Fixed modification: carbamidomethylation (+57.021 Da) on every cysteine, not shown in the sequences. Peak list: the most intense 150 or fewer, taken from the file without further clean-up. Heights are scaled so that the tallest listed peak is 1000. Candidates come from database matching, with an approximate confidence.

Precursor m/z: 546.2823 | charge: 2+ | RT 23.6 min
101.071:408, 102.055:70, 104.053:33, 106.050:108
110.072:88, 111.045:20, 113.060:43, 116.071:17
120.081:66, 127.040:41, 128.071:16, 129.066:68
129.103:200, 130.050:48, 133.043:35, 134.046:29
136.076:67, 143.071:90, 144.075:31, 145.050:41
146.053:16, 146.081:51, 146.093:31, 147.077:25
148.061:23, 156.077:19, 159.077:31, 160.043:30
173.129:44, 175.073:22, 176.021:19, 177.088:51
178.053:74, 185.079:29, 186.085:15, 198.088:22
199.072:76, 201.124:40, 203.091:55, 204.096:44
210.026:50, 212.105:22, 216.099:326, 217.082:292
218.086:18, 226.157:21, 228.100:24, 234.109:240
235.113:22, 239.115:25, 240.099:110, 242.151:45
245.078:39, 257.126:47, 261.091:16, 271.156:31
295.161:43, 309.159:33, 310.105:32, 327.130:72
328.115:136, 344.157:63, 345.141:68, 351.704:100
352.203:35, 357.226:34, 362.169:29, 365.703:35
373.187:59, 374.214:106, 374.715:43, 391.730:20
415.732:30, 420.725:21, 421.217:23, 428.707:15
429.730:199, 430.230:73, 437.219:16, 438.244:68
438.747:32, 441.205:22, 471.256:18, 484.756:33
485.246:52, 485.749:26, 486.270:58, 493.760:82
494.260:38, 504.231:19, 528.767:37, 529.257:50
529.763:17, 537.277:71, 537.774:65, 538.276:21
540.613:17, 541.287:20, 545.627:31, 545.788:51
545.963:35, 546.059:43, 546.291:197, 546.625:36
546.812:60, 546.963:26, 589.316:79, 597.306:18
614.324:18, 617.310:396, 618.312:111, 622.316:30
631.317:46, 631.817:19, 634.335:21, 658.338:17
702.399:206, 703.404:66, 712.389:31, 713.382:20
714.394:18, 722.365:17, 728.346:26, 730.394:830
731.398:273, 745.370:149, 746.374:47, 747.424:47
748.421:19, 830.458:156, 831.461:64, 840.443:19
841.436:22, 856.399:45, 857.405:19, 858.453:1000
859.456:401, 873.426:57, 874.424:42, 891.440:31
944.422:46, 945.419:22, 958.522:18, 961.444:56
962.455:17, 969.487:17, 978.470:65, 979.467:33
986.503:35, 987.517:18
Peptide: ISREMLQQS (very strong)
Modified residues: none | Calculated monoisotopic mass: 1090.5441 Da | Precursor error: +5.4 ppm | Cleavages seen: 8 of 8
Fragment assignments:
  106.050 y1
  234.109 y2
  362.169 y3
  891.440 y7
  978.470 y8
  201.124 b2
  357.226 b3
  486.270 b4
  617.310 b5
  309.159 b5++
  730.394 b6
  365.703 b6++
  858.453 b7
  429.730 b7++
  986.503 b8
  493.760 b8++
  216.099 y2-H2O
  217.082 y2-NH3
  344.157 y3-H2O
  345.141 y3-NH3
  873.426 y7-H2O
  437.219 y7-H2O++
  961.444 y8-NH3
  712.389 b6-H2O
  840.443 b7-H2O
  420.725 b7-H2O++
  421.217 b7-NH3++
  969.487 b8-NH3
  484.756 b8-H2O++
  485.246 b8-NH3++
  173.129 a2
  589.316 a5
  702.399 a6
  830.458 a7
  958.522 a8
  537.277 p-H2O++
  242.151 internal-LQ
  257.126 internal-QQ
  261.091 internal-EM
  373.187 internal-SRE
  101.071 imm. Q
  102.055 imm. E
  104.053 imm. M
  218.086 y2-NH3 M+1
  235.113 y2 M+1
  430.230 b7++ M+1
  485.749 b8-NH3++ M+1
  494.260 b8++ M+1
  537.774 p-H2O++ M+1
  538.276 p-H2O++ M+2
  618.312 b5 M+1
  703.404 a6 M+1
  731.398 b6 M+1
  831.461 a7 M+1
  859.456 b7 M+1
  874.424 y7-H2O M+1
  962.455 y8-NH3 M+1
  979.467 y8 M+1

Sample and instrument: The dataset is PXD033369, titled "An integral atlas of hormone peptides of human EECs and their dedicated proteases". Species of origin: Homo sapiens. Experimental condition: genotype: wild type. The peptides were analyzed without enzymatic digestion. Instrument of acquisition: Orbitrap Exploris 480.